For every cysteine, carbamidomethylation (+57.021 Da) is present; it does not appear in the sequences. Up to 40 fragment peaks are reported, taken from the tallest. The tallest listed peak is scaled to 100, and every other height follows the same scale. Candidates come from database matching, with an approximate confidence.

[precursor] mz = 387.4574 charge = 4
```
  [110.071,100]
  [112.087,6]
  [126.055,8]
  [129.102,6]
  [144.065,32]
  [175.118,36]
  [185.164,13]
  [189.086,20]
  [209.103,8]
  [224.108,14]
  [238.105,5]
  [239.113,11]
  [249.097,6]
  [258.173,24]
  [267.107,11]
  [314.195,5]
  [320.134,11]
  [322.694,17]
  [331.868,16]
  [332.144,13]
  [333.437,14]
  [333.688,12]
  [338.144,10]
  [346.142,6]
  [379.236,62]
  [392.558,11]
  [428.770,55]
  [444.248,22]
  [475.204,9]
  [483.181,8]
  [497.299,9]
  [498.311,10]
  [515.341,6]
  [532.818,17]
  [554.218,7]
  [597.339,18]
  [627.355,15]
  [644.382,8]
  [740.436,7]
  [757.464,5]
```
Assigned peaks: 110.071 is imm. H | 379.236 is y_6++ | 428.770 is y_7++ | 175.118 is y_1 | 258.173 is y_4++ | 444.248 is y_11+++ | 189.086 is a_2 | 597.339 is y_10++ | 532.818 is y_9++ | 322.694 is y_5++ | 331.868 is y_8+++ | 627.355 is y_5-NH3 | 333.437 is y_11++++ | 333.688 is y_11++++ iso1 | 267.107 is internal-HE | 320.134 is internal-HEA-H2O | 239.113 is internal-TH | 338.144 is internal-HEA | 498.311 is y_4-NH3 | 497.299 is y_8++ | 475.204 is internal-HEAH | 209.103 is internal-AH | 483.181 is b_4 | 644.382 is y_5 | 554.218 is b_5 | 740.436 is y_6-NH3 | 346.142 is b_6++ | 515.341 is y_4 | 112.087 is imm. R-NH3 | 249.097 is internal-HE-H2O | 314.195 is y_2-NH3 | 757.464 is y_6
Putative peptide: DTHEAHVIEAIRR
Reliability: 99%
Elemental formula: C65H107N23O21
Precursor mass error: -0.4 ppm
Share of listed intensity explained: 85%
Bond coverage: 9 of 12
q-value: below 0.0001
Protein: 60S ribosomal protein L10 (PTTT1_LOCUS41520, A0A8J9TUZ2)
Protein's organism: Phaeodactylum tricornutum

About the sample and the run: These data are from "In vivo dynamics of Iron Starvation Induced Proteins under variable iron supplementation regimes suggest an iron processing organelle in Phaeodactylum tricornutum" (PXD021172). The sample comes from Phaeodactylum tricornutum. Experimental condition: material: cells. Digestion: trypsin. Acquired on Q Exactive Plus.